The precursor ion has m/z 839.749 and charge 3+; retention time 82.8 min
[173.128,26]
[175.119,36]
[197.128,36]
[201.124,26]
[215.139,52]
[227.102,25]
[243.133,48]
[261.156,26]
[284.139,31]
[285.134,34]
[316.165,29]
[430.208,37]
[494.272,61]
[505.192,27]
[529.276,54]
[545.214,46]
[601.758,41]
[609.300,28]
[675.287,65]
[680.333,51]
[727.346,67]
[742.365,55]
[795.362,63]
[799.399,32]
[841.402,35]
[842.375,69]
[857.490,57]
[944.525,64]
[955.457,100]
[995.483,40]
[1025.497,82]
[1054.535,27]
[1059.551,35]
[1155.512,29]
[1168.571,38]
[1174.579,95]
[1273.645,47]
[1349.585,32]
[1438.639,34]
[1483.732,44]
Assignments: y2 +NK 261.156, y6 799.399, y8 +PE 1025.497, y20-18(2+) 1168.571
Rank 1: YKPEYVGEIGWGIPEYDFINK
Probability correct: 0.60
Measured neutral mass: 2516.225 Da

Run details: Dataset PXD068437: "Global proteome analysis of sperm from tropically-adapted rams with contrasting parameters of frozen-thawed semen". The sample analysed here came from Ovis aries. Protein cleavage by trypsin. Mass spectrometer: Q Exactive Plus.